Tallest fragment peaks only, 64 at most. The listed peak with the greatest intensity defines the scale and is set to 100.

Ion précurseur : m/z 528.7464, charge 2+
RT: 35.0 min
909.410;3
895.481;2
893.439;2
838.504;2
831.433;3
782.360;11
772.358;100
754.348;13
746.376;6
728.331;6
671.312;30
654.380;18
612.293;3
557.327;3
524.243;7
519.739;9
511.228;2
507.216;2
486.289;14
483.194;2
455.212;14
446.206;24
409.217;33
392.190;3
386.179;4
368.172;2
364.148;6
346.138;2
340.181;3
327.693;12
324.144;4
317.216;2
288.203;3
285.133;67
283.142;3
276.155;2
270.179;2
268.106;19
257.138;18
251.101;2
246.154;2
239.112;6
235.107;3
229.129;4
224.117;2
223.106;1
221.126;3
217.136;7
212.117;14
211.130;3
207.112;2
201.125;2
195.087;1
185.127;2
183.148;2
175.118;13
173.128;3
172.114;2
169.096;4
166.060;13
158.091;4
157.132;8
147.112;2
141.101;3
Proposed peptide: FHTFDYAR
Match confidence: secure
Modified residues: none
Chemical formula: C50H65N13O13
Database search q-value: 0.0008
Measured neutral mass: 1055.478 Da
Cleavage: one end was not made by the enzyme
Residues the ladder does not order: none
Annotated peaks: y1-NH3 158.091, y1 175.118, internal YA-CO 207.112, y2-NH3 229.129, internal YA 235.107, internal HT 239.112, y2 246.154, a2 257.138, b2 285.133, internal TFD-H2O 346.138, internal TFD 364.148, b3-H2O 368.172, b3 386.179, y3-NH3 392.190, y3 409.217, y7-H2O++ 446.206, y7++ 455.212, y4-NH3 507.216, precursor-H2O++ 519.739, y4 524.243, y5 671.312, y6-H2O 754.348, y6 772.358, y7 909.410

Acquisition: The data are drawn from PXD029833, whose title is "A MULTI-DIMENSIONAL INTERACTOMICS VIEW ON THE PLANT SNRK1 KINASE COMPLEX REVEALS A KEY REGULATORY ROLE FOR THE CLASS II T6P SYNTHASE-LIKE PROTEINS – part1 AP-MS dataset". The sample was taken from Arabidopsis thaliana. Enzymatic digestion was performed using trypsin.